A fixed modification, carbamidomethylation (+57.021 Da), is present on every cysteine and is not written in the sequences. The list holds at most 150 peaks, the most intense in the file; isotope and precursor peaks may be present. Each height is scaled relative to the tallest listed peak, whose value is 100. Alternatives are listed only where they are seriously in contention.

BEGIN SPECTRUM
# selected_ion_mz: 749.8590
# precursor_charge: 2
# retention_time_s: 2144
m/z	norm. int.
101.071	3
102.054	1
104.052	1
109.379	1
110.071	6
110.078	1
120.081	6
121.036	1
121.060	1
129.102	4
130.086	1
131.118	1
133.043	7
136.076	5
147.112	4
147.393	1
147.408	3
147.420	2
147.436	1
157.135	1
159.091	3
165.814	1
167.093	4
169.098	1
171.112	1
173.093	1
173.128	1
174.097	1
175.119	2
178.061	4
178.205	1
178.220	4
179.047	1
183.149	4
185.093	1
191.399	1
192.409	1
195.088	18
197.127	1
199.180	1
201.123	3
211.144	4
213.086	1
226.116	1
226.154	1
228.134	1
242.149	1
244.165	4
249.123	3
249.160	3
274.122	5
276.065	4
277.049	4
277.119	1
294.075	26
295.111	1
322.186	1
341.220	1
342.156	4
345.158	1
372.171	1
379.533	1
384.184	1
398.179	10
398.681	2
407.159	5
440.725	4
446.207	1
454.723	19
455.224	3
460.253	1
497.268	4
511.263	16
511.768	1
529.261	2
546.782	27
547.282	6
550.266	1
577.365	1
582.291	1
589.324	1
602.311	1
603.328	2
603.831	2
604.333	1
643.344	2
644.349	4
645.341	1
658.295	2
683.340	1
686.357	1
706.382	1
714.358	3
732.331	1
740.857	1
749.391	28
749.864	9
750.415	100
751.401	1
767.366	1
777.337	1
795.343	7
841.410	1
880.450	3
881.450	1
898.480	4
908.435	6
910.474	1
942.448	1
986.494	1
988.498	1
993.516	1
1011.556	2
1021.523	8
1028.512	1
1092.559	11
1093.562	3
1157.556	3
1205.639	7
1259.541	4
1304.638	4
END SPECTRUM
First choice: GHFNTTHLLALCD 99%
Mods: only the fixed ones; Theoretical neutral mass: 1497.7034 Da; Precursor error: -0.0 ppm; Intensity explained: 46%; Bonds covered: 9 of 12; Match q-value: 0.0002; Observed mass: 1497.703 Da; Order not shown by the fragments: G1-H2, N4-T6
Annotation: imm H (110.071) | imm F (120.081) | imm C(cam) (133.043) | a2 (167.093) | b2 (195.088) | LC internal (274.122) | y2-18 (276.065) | y2 (294.075) | b3 (342.156) | ALC internal (345.158) | b7(2+) (398.179) | b7(2+) M+1 (398.681) | y3 (407.159) | b8-17(2+) (446.207) | b8(2+) (454.723) | b8(2+) M+1 (455.224) | b9(2+) (511.263) | b9(2+) M+1 (511.768) | b10(2+) (546.782) | b10(2+) M+1 (547.282) | b11(2+) (603.328) | b11(2+) M+1 (603.831) | b11(2+) M+2 (604.333) | b6 (658.295) | b12(2+) (683.340) | y6-18 (686.357) | prec-18(2+) (740.857) | prec(2+) (749.864) | b7-18 (777.337) | a8 (880.450) | a8 M+1 (881.450) | b8 (908.435) | a9 (993.516) | b9 (1021.523) | b10 (1092.559) | b10 M+1 (1093.562) | y10 (1157.556) | b11 (1205.639) | y11 (1304.638)

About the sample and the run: Recorded for this sample: run type: standard; material: synthetic tryptic peptide pool. The mass spectrometer used was Orbitrap Fusion ETD, with HCD as the fragmentation method. Sample: chemically synthesised peptides.